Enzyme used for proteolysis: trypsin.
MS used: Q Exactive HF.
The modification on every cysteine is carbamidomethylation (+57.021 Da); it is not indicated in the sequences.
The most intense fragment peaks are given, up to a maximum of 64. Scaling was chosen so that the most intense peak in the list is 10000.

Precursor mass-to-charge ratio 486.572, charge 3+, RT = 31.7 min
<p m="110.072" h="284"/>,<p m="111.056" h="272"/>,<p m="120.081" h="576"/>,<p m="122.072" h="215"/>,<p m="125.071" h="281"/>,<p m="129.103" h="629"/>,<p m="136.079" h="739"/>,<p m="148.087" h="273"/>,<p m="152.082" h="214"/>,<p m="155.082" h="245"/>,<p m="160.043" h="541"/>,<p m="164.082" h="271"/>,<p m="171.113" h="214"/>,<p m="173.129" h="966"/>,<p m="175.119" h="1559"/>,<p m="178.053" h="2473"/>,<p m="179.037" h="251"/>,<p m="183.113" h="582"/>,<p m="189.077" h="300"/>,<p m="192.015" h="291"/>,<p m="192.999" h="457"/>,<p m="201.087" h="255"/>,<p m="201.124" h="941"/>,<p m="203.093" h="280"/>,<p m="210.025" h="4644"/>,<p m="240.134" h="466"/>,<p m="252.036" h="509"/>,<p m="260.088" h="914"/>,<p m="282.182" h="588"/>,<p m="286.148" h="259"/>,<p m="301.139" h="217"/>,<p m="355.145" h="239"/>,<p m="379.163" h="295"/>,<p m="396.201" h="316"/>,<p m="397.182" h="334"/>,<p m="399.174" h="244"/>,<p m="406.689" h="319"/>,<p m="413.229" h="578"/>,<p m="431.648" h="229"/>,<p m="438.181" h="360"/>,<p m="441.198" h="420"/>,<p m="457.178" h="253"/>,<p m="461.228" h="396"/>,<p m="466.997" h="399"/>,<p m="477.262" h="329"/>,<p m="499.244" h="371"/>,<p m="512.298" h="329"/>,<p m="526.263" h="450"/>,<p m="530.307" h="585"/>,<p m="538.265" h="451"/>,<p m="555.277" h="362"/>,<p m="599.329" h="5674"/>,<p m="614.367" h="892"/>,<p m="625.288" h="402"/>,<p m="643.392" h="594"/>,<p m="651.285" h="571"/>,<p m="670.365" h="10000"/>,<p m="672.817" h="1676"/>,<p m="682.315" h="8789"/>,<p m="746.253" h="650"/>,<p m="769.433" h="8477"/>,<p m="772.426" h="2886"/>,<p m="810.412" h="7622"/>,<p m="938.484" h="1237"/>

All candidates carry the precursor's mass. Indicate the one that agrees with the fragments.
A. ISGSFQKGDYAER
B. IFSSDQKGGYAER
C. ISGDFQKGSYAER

Answer: C
Matches among the b and y ions: 4 for A, 3 for B and 8 for C.

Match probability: 99%
Identified fragments: {"120.081": "immonium F", "173.129": "a2", "175.119": "y1", "183.113": "b2-18", "201.124": "b2", "240.134": "b3-18", "260.088": "SGD internal", "286.148": "y2-18", "379.163": "GSYA internal", "461.228": "y8-17^2", "538.265": "y4", "625.288": "y5", "672.817": "y12^2", "682.315": "y6", "810.412": "y7", "938.484": "y8"}